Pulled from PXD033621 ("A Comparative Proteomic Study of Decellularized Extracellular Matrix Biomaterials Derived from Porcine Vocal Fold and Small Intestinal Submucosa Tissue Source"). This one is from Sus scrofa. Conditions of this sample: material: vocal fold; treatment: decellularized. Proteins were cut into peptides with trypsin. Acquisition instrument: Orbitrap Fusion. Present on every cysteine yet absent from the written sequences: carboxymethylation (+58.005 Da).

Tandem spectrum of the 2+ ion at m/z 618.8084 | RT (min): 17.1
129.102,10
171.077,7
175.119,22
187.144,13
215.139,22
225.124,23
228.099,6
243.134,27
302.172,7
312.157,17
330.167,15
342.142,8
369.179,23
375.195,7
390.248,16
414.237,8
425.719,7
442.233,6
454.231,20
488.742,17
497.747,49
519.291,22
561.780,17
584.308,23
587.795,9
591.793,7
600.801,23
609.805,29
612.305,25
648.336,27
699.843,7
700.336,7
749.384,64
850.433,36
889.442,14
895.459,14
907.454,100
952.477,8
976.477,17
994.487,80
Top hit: [+27.9949]-TLSGTTEESKR
Estimated probability: 0.85
Modifications: formylation on the N-terminus; Elemental formula: C49H85N15O22; Share of listed intensity explained: 77%; Bonds covered: 8 of 10; Order not fixed by the main ion series: T1-L2, S9-K10
Ion assignments:
mz,ion
175.119,y1
215.139,a2
225.124,b2-H2O
243.134,b2
302.172,a3
312.157,b3-H2O
330.167,b3
369.179,b4-H2O
375.195,y6^2
390.248,y3
425.719,y7^2
454.231,y8^2
488.742,y9-H2O^2
497.747,y9^2
519.291,y4
609.805,p-H2O^2
648.336,y5
749.384,y6
850.433,y7
889.442,y8-H2O
907.454,y8
976.477,y9-H2O
994.487,y9